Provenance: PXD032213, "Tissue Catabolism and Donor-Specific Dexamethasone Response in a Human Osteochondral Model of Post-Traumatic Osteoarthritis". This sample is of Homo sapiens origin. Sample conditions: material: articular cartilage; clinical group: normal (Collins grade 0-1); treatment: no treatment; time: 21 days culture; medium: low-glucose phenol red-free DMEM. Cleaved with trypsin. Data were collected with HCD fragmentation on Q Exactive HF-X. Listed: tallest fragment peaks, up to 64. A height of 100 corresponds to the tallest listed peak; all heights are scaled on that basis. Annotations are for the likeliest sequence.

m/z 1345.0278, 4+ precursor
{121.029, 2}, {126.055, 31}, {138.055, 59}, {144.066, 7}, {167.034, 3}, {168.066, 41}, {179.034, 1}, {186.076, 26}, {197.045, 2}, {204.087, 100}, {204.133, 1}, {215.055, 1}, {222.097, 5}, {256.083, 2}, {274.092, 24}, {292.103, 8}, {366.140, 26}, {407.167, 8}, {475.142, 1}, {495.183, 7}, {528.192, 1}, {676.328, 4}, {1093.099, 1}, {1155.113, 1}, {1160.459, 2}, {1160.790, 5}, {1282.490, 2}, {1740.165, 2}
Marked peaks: nothing assigned
Interpretation: none found